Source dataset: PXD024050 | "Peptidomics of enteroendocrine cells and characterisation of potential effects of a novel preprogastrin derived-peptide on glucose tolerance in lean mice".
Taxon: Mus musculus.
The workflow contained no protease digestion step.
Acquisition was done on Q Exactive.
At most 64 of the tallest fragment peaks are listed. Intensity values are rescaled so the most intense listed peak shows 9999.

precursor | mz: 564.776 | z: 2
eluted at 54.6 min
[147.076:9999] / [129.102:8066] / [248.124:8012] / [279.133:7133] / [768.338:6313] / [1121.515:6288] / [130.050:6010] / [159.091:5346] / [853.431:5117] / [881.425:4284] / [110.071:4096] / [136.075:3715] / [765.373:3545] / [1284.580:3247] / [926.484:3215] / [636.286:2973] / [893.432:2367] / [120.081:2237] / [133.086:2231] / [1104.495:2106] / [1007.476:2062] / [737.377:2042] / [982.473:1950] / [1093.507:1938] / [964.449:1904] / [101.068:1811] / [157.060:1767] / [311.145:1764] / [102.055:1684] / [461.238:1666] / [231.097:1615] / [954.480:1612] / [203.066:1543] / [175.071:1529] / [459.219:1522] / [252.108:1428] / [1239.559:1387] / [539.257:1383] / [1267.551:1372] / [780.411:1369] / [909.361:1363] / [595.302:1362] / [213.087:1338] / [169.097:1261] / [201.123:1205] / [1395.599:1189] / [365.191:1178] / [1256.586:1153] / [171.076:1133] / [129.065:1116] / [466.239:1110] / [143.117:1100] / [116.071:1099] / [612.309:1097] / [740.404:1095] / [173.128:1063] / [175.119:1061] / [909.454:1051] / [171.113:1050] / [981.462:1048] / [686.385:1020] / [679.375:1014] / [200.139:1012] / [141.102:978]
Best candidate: SDWKHNITQ (0.99)
Mods: none
Molecular formula: C49H73N15O16
Theoretical neutral mass: 1127.5360 Da
Share of listed intensity explained: 45%
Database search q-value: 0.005
From protein: Gastric inhibitory polypeptide (Gip, P48756)
Species: Mus musculus
Precursor neutral mass: 1127.537 Da
Residues whose order the peaks leave open: S1-D2, H5-N6
Peak assignments: 147.08 y1; 248.12 y2; 768.34 b6; 130.05 y1-NH3; 159.09 imm. W; 853.43 a7; 881.43 b7; 110.07 imm. H; 926.48 y7; 636.29 b5-H2O; 982.47 b8; 231.10 y2-NH3; 954.48 a8; 203.07 b2; 175.07 a2; 365.19 int(HNI); 129.07 y1-H2O; 466.24 int(HNIT); 612.31 y5; 740.40 y6; 909.45 y7-NH3